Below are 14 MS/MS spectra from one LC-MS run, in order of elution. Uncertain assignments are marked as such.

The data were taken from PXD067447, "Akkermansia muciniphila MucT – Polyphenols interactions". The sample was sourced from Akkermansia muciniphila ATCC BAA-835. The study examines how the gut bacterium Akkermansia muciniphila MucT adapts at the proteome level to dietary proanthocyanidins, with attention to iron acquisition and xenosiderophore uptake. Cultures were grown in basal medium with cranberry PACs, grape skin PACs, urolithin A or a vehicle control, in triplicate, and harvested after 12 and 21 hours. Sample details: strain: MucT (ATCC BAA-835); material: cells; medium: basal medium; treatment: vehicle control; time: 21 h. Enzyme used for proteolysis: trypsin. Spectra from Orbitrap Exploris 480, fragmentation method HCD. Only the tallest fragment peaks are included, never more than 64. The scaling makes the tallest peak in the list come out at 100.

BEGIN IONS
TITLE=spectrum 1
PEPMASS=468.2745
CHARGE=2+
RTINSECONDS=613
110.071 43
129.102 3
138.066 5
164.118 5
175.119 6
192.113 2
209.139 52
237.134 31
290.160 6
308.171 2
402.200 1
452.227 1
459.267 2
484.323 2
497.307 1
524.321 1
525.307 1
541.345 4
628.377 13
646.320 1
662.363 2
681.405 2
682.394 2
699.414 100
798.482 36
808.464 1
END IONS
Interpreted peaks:
  175.119 y1
  484.323 y4
  541.345 y5
  628.377 y6
  699.414 y7
  798.482 y8
  237.134 b2
  308.171 b3
  452.227 b5
  662.363 b7
  524.321 y5-NH3
  681.405 y7-H2O
  682.394 y7-NH3
  290.160 b3-H2O
  209.139 a2
  459.267 parent-H2O^2+
  110.071 Imm-H
Best hit: HVASGPLVR - 99%
Protein's organism: Akkermansia muciniphila; Order not fixed by the main ion series: P6-L7

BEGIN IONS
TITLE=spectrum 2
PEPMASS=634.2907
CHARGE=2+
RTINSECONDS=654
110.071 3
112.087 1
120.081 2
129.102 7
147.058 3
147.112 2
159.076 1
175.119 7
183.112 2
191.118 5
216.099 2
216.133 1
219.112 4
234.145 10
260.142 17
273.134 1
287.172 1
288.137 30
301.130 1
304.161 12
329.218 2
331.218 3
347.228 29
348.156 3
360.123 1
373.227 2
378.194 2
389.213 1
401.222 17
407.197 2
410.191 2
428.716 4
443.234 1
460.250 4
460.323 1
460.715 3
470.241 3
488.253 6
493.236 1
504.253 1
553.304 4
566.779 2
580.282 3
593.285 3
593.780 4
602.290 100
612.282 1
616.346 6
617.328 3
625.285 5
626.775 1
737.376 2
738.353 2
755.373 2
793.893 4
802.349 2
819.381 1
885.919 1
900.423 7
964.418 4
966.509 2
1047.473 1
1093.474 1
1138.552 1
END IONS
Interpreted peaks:
  175.119 y1
  331.218 y2
  819.381 y6
  410.191 y6^2+
  460.715 y7^2+
  219.112 b2
  348.156 b3
  1093.474 b9
  443.234 y3-NH3
  755.373 y6-CH4SO
  802.349 y6-NH3
  378.194 y6-CH4SO^2+
  428.716 y7-CH4SO^2+
  191.118 a2
  602.290 parent-CH4SO^2+
  625.285 parent-H2O^2+
  112.087 Imm-R-NH3
  120.081 Imm-F
Best hit: AFETPM(+15.99)DERR - 60%

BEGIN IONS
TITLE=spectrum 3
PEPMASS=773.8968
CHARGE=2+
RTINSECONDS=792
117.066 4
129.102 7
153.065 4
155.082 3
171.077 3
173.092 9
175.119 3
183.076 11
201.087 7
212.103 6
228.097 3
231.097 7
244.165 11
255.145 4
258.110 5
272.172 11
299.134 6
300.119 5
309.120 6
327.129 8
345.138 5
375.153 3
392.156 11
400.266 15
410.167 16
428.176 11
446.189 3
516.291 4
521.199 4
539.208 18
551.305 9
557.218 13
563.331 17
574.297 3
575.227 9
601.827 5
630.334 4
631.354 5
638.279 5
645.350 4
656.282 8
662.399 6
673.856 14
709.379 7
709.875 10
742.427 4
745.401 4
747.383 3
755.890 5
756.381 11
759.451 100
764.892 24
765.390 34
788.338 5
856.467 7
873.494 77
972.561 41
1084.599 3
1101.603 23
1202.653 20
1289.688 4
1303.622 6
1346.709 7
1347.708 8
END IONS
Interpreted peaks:
  244.165 y2
  400.266 y3
  563.331 y4
  662.399 y5
  759.451 y6
  873.494 y7
  972.561 y8
  1101.603 y9
  551.305 y9^2+
  1202.653 y10
  601.827 y10^2+
  1289.688 y11
  645.350 y11^2+
  1346.709 y12
  673.856 y12^2+
  709.379 y13^2+
  201.087 b2
  258.110 b3
  345.138 b4
  446.189 b5
  575.227 b6
  788.338 b8
  1303.622 b12
  129.102 y1-H2O
  742.427 y6-NH3
  856.467 y7-NH3
  183.076 b2-H2O
  327.129 b4-H2O
  428.176 b5-H2O
  557.218 b6-H2O
  656.282 b7-H2O
  173.092 a2
  764.892 parent-H2O^2+
  765.390 parent-NH3^2+
  212.103 NP internal
  231.097 TE internal
  375.153 GSTE internal
  516.291 PVYR internal
  709.875 y13^2+ isotope
  1347.708 y12 isotope
Best hit: EAGSTEVNPVYRPK - 99%
Protein's organism: Akkermansia muciniphila; Order not fixed by the main ion series: P13-K14

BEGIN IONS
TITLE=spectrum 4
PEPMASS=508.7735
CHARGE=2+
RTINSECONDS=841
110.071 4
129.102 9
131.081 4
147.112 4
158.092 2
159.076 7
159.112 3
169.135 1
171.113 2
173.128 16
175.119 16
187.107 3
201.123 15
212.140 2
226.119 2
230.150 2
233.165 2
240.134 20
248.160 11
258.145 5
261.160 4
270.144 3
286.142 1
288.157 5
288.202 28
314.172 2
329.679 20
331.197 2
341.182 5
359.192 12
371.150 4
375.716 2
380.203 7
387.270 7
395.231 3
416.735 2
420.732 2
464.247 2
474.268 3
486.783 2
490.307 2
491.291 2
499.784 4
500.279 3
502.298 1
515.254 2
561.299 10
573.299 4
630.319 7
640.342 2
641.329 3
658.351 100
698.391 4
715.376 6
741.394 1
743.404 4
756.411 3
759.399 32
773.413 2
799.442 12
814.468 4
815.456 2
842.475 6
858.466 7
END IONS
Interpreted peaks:
  175.119 y1
  288.202 y2
  474.268 y4
  561.299 y5
  658.351 y6
  329.679 y6^2+
  759.399 y7
  380.203 y7^2+
  858.466 y8
  159.076 b2
  258.145 b3
  359.192 b4
  158.092 y1-NH3
  640.342 y6-H2O
  641.329 y6-NH3
  741.394 y7-H2O
  420.732 y8-H2O^2+
  464.247 y9-H2O^2+
  240.134 b3-H2O
  341.182 b4-H2O
  131.081 a2
  230.150 a3
  331.197 a4
  159.112 SV-CO internal
  173.128 VT-CO internal
  187.107 SV internal
  201.123 VT internal
  270.144 SVT-H2O internal
  286.142 TPS internal
  288.157 SVT internal
Best hit: ASVTPSADLR - 99%
Protein's organism: Akkermansia muciniphila; Order not fixed by the main ion series: A1-S2, A7-D8

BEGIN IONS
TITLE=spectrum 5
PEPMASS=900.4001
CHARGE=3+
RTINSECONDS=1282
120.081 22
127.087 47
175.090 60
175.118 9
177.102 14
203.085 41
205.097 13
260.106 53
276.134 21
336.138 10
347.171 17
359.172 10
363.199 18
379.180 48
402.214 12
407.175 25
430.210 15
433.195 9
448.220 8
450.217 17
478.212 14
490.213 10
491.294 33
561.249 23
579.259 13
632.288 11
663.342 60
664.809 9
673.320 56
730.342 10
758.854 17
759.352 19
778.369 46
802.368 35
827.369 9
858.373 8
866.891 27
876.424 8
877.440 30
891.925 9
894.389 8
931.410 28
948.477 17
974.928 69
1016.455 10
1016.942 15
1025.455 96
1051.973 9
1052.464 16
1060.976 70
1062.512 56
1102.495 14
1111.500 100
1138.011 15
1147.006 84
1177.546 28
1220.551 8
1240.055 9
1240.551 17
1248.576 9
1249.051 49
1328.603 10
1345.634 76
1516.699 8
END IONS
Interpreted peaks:
  175.118 y1
  363.199 y3
  491.294 y4
  663.342 y6
  778.369 y7
  877.440 y8
  948.477 y9
  1062.512 y10
  1177.546 y11
  1248.576 y12
  1345.634 y13
  673.320 y13^2+
  730.342 y14^2+
  1516.699 y15
  758.854 y15^2+
  802.368 y16^2+
  866.891 y17^2+
  931.410 y18^2+
  974.928 y19^2+
  1025.455 y20^2+
  1060.976 y21^2+
  1111.500 y22^2+
  1147.006 y23^2+
  1220.551 y24^2+
  1249.051 y25^2+
  203.085 b2
  260.106 b3
  407.175 b4
  478.212 b5
  579.259 b6
  1328.603 y13-NH3
  664.809 y13-NH3^2+
  858.373 y17-NH3^2+
  1016.455 y20-H2O^2+
  1016.942 y20-NH3^2+
  1051.973 y21-H2O^2+
  1052.464 y21-NH3^2+
  1102.495 y22-H2O^2+
  1138.011 y23-H2O^2+
  1240.055 y25-H2O^2+
  1240.551 y25-NH3^2+
  561.249 b6-H2O
  632.288 b7-H2O
  175.090 a2
  379.180 a4
  450.217 a5
  894.389 parent-H2O^3+
  177.102 GF-CO internal
  205.097 GF internal
  276.134 GFA internal
  336.138 MGF internal
  120.081 Imm-F
  759.352 y15^2+ isotope
Best hit: AMGFATATSEESGNPADNAVDGDKSTR - 99%
Protein's organism: Akkermansia muciniphila; Order not fixed by the main ion series: A1-M2, G22-D23, S25-T26

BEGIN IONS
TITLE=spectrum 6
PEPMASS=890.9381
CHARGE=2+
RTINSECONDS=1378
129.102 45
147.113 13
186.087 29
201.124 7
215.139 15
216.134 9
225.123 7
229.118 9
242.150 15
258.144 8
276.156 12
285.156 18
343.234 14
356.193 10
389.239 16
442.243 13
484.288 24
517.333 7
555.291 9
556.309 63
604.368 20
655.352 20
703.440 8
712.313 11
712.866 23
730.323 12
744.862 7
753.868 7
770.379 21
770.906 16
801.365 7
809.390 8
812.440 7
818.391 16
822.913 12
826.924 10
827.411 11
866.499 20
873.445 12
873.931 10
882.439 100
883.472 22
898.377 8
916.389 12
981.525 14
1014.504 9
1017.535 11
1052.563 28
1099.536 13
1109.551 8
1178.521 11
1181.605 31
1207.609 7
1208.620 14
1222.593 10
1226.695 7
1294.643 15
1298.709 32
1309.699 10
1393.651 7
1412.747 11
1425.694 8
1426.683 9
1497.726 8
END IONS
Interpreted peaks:
  147.113 y1
  343.234 y3
  1207.609 y10
  1294.643 y11
  1425.694 y12
  186.087 b2
  285.156 b3
  356.193 b4
  129.102 y1-H2O
Best hit: GQVAMSYDNGKTWPVK - 90%
Protein's organism: Akkermansia muciniphila; Order not fixed by the main ion series: G1-Q2, Y7-W13, P14-V15
Looks chimeric with: IQKNPALFNSLPPSQK (2+), giving b2 242.150, b4 484.288, y5 556.309, y9 1017.535, b11 1226.695, y12 1298.709, y13 1412.747

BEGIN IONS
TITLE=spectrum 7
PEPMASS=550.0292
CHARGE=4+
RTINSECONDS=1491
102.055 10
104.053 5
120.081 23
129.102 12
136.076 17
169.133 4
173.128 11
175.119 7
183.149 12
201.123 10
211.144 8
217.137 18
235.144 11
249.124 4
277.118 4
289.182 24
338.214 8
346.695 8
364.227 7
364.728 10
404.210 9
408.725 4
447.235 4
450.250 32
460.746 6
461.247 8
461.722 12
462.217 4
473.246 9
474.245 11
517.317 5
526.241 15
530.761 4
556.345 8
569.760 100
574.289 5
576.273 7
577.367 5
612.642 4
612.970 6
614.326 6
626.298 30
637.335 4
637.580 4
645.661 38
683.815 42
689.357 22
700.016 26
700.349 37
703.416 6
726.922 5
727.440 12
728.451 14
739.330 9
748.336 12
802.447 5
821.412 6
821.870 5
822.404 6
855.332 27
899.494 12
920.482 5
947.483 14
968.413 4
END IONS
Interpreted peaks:
  175.119 y1
  408.725 y8^2+
  473.246 y9^2+
  530.761 y10^2+
  612.642 y16^3+
  645.661 y17^3+
  700.016 y18^3+
  235.144 a2
  102.055 Imm-E
  136.076 Imm-Y
  612.970 y16^3+ isotope
  700.349 y18^3+ isotope
Best hit: VYVDRVYEIDEAARSAQGR - 90%
Protein's organism: Akkermansia muciniphila; Order not fixed by the main ion series: D4-I9, A12-G18

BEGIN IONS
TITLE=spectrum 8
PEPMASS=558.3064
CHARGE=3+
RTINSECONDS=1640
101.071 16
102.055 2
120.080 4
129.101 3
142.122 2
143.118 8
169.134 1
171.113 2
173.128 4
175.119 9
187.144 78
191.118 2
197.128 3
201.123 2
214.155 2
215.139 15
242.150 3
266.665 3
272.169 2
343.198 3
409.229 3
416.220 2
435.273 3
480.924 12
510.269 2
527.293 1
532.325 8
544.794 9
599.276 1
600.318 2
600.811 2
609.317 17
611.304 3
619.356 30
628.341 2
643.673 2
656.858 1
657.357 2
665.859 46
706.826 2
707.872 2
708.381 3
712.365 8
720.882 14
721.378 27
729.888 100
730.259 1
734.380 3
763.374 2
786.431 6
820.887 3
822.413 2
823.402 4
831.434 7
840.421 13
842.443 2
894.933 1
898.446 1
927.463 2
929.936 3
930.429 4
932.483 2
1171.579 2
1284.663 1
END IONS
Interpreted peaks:
  175.119 y1
  435.273 y3
  532.325 y4
  266.665 y4^2+
  619.356 y5
  734.380 y6
  831.434 y7
  416.220 y7^2+
  932.483 y8
  544.794 y9^2+
  609.317 y10^2+
  665.859 y11^2+
  729.888 y12^2+
  786.431 y13^2+
  215.139 b2
  343.198 b3
  656.858 y11-H2O^2+
  720.882 y12-H2O^2+
  721.378 y12-NH3^2+
  197.128 b2-H2O
  611.304 b11-NH3^2+
  187.144 a2
  214.155 LQ-CO internal
  242.150 LQ internal
  527.293 QLER internal
  101.071 Imm-Q
  102.055 Imm-E
  120.080 Imm-F
  657.357 y11-H2O^2+ isotope
Best hit: TLQLERTPDSPFIR - 99%
Protein's organism: Akkermansia muciniphila; Order not fixed by the main ion series: F12-I13

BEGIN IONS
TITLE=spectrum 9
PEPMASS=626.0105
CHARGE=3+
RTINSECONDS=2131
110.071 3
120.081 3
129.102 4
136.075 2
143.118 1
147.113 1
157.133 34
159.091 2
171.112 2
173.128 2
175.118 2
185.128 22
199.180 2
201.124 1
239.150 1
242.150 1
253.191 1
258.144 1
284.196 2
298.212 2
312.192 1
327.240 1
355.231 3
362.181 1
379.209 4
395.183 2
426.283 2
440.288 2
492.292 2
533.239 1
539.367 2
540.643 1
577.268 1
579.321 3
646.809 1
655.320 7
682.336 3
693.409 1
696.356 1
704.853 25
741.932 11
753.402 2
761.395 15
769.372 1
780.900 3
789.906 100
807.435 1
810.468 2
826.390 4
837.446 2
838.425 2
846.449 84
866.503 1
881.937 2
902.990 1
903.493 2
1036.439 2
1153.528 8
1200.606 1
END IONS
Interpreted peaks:
  175.118 y1
  379.209 y3
  492.292 y4
  579.321 y5
  682.336 y6
  769.372 y7
  826.390 y8
  1153.528 y11
  577.268 y11^2+
  655.320 y12^2+
  704.853 y13^2+
  761.395 y14^2+
  789.906 y15^2+
  846.449 y16^2+
  902.990 y17^2+
  185.128 b2
  298.212 b3
  355.231 b4
  362.181 y3-NH3
  646.809 y12-NH3^2+
  780.900 y15-H2O^2+
  837.446 y16-H2O^2+
  157.133 a2
  327.240 a4
  143.118 LG-CO internal
  171.112 LG internal
  173.128 SI-CO internal
  201.124 SI internal
  284.196 LLG internal
  426.283 GLVR internal
  120.081 Imm-F
  903.493 y17^2+ isotope
Best hit: ALLGLVRPTEGSCSIFGR - 99%
Protein's organism: Akkermansia muciniphila; Order not fixed by the main ion series: P8-E10, F16-G17

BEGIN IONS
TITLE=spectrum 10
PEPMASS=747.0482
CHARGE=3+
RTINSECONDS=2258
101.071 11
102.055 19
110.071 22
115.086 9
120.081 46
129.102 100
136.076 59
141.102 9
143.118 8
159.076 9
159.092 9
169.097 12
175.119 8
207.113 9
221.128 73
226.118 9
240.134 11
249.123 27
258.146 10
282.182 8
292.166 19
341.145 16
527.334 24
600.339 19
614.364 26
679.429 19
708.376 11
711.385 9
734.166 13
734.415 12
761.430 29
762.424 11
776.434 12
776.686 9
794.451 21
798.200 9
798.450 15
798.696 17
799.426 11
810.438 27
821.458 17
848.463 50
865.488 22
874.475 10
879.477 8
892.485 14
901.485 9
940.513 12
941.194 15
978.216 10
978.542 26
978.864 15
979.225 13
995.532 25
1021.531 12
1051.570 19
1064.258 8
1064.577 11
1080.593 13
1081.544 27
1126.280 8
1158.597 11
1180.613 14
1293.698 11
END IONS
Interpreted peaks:
  175.119 y1
  527.334 y5
  614.364 y6
  761.430 y7
  848.463 y8
  995.532 y9
  1158.597 y10
  1081.544 b10
  292.166 a3
  240.134 PAA internal
  102.055 Imm-E
  120.081 Imm-F
  136.076 Imm-Y
Best hit: YGVKGLYNGEYFSFSPAALR - 90%
Protein's organism: Akkermansia muciniphila; Order not fixed by the main ion series: Y1-E10, P16-L19

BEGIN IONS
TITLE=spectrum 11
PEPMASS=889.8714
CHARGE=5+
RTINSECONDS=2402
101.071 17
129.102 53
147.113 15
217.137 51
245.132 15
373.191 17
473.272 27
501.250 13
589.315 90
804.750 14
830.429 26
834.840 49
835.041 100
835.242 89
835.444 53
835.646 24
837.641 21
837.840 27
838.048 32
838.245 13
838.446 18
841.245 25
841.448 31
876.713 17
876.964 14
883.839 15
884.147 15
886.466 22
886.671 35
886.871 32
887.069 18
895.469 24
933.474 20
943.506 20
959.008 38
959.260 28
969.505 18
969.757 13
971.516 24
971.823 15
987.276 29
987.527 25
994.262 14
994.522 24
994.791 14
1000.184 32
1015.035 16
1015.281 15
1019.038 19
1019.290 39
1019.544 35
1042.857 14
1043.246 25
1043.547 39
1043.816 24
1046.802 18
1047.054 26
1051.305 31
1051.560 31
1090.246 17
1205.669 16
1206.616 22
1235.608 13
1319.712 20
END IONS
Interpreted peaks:
  147.113 y1
  473.272 y4
  830.429 y7
  943.506 y8
  589.315 y10^2+
  1206.616 y21^2+
  804.750 y21^3+
  933.474 y25^3+
  1000.184 y27^3+
  245.132 b2
  373.191 b3
  501.250 b4
  1319.712 b12
  971.516 b26^3+
  1090.246 b30^3+
  129.102 y1-H2O
  959.008 b18-H2O^2+
  217.137 a2
  886.466 parent-NH3^5+
  101.071 Imm-Q
  886.671 parent-NH3^5+ isotope
  886.871 parent-NH3^5+ 2nd isotope
  887.069 parent-NH3^5+ 3rd isotope
Best hit: MIQQIDHIGIAVKSLDATVPYYRDALGLGEPHIEEVPTQK - 90%
Protein's organism: Akkermansia muciniphila; Order not fixed by the main ion series: M1-I2, I5-V12, S14-L15, D16-V19, P20-L26, G27-E30, P31-H32, E34-V36, P37-Q39

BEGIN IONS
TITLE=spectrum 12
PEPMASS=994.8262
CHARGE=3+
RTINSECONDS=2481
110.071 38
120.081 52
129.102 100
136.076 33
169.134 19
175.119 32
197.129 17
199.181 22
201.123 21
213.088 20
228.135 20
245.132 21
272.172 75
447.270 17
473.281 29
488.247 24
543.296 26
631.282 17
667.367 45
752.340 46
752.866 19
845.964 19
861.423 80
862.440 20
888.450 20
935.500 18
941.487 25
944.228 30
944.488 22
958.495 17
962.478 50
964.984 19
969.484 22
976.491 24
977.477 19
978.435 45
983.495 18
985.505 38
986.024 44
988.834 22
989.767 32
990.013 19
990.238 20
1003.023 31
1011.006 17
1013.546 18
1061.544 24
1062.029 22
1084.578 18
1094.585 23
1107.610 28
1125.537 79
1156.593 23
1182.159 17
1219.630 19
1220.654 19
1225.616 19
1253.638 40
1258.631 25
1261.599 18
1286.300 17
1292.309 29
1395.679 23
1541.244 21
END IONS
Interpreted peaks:
  175.119 y1
  861.423 y9
  962.478 y10
  1125.537 y11
  1253.638 y12
  1003.023 y19^2+
  978.435 b8
  631.282 b11^2+
  752.340 b13^2+
  1011.006 b17^2+
  1061.544 b18^2+
  1395.679 b26-H2O^2+
  988.834 parent-H2O^3+
  120.081 Imm-F
  136.076 Imm-Y
Best hit: LFDMAREDPGELELLKYTPASALGSCR - 90%
Protein's organism: Akkermansia muciniphila; Order not fixed by the main ion series: L1-D8, P9-E11, L12-E13, P19-C26

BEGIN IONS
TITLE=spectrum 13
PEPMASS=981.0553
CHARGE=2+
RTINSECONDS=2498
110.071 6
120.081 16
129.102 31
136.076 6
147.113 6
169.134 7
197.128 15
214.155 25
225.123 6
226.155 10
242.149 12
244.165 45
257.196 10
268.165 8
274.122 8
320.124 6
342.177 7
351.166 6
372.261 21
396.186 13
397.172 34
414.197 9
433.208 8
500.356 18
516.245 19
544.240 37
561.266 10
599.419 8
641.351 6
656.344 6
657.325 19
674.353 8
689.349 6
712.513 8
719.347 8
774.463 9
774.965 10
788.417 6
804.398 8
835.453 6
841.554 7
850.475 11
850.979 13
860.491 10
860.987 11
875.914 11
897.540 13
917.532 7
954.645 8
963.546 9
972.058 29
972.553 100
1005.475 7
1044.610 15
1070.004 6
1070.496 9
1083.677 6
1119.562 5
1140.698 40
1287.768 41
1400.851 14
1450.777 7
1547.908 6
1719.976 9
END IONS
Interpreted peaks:
  147.113 y1
  244.165 y2
  372.261 y3
  500.356 y4
  599.419 y5
  712.513 y6
  841.554 y7
  954.645 y8
  1083.677 y9
  1140.698 y10
  1287.768 y11
  1400.851 y12
  1547.908 y13
  774.463 y13^2+
  1719.976 y15
  860.491 y15^2+
  242.149 b2
  414.197 b4
  561.266 b5
  674.353 b6
  129.102 y1-H2O
  226.155 y2-H2O
  225.123 b2-NH3
  396.186 b4-H2O
  397.172 b4-NH3
  544.240 b5-NH3
  656.344 b6-H2O
  657.325 b6-NH3
  804.398 b7-NH3
  850.475 b15-H2O^2+
  214.155 a2
  972.058 parent-H2O^2+
  972.553 parent-NH3^2+
  257.196 KK internal
  320.124 GDF internal
  433.208 LGDF internal
  120.081 Imm-F
  774.965 y13^2+ isotope
  850.979 b15-H2O^2+ isotope
  860.987 y15^2+ isotope
Best hit: QLGDFLFGELELVKKPK - 99%
Protein's organism: Akkermansia muciniphila; Order not fixed by the main ion series: Q1-L2, G3-D4

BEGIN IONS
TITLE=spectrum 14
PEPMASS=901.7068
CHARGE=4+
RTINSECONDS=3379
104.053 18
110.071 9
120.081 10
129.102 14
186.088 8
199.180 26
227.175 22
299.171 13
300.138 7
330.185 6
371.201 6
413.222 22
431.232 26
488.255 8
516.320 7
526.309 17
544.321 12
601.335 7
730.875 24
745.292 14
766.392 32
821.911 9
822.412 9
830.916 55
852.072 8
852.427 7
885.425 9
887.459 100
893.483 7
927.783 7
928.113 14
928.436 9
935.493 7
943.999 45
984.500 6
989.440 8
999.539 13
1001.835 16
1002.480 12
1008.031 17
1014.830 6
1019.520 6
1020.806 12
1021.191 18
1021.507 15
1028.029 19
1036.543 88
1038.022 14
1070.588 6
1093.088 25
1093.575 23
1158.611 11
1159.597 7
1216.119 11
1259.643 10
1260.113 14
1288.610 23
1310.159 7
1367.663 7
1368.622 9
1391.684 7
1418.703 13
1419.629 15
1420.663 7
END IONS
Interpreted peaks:
  371.201 y3
  730.875 y13^2+
  766.392 y14^2+
  830.916 y15^2+
  887.459 y16^2+
  943.999 y17^2+
  1008.031 y18^2+
  1036.543 y19^2+
  1093.088 y20^2+
  1158.611 y21^2+
  1216.119 y22^2+
  1259.643 y23^2+
  1310.159 y24^2+
  1367.663 y25^2+
  1001.835 y28^3+
  227.175 b2
  330.185 b3
  431.232 b4
  544.321 b5
  601.335 b6
  1288.610 b13
  1419.629 b14
  129.102 y1-H2O
  821.911 y15-H2O^2+
  822.412 y15-NH3^2+
  935.493 y17-NH3^2+
  1028.029 y19-NH3^2+
  413.222 b4-H2O
  526.309 b5-H2O
  199.180 a2
  516.320 a5
  186.088 GQ internal
  299.171 LGQ internal
  104.053 Imm-M
  110.071 Imm-H
  120.081 Imm-F
Best hit: IICTIGPATDTSDMLGQLIEAGANVFRLNMSHSK - 99%
Protein's organism: Akkermansia muciniphila; Order not fixed by the main ion series: P7-T9, G22-S31, H32-K34